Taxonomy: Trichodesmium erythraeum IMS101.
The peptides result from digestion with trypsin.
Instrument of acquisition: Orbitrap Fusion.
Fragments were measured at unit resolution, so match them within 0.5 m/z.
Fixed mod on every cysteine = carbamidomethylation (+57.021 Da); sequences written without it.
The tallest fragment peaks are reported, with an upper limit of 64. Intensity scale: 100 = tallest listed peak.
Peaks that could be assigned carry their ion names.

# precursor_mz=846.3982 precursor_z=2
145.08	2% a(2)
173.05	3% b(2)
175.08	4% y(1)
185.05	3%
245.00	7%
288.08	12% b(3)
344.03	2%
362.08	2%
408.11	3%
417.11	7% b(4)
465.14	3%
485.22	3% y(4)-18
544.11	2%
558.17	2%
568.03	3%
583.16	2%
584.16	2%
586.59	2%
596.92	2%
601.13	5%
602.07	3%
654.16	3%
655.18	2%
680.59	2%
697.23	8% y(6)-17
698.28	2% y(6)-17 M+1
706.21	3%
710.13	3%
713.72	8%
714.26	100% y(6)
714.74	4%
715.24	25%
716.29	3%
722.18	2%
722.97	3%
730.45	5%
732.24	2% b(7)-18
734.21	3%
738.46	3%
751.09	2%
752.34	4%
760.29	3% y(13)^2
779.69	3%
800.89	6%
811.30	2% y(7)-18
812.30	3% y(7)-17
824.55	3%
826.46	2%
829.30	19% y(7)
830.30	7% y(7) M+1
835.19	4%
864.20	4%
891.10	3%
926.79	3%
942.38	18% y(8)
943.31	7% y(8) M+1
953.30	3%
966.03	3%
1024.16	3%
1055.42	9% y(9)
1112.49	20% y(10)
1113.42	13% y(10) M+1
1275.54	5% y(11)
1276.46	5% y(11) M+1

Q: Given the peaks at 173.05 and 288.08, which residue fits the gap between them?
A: The gap comes to 115.03. The residue that fits is aspartate (D), residue mass 115.03.

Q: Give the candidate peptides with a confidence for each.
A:
- TADEYGLIDPNEQAR (0.99)